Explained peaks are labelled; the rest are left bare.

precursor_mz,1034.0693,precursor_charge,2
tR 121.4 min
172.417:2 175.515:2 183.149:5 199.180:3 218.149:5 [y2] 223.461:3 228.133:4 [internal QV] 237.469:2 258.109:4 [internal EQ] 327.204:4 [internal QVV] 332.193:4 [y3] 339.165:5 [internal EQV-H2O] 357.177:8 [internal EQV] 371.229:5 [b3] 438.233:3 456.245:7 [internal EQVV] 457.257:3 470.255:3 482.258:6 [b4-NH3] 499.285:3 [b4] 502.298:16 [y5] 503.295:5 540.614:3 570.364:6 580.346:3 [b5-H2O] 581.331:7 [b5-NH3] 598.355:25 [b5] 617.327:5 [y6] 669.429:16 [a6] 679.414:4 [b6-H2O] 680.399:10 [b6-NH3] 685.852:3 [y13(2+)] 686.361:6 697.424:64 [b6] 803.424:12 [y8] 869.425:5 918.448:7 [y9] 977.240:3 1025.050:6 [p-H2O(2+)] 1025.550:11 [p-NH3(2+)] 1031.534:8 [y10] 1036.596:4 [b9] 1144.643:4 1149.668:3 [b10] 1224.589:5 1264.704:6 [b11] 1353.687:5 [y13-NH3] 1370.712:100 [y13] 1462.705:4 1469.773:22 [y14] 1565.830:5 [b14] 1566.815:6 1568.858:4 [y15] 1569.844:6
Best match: KIEQVVPEIIDSVDGLNAK - 0.99
Modified residues: none | Elemental formula: C91H155N23O31 | Calculated mass: 2066.1259 Da | Error: -0.9 ppm | Bonds covered: 11 of 18 | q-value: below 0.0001 | Protein's organism: Enterocloster hominis | Precursor neutral mass: 2066.124 Da | Order not shown by the fragments: K1-E3, P7-I9, S12-V13, G15-L16, A18-K19

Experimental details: Sample conditions: material: cell lysate; treatment: vehicle (DMSO); time: 4 h. Cleavage enzyme: trypsin. Instrument = Orbitrap Fusion.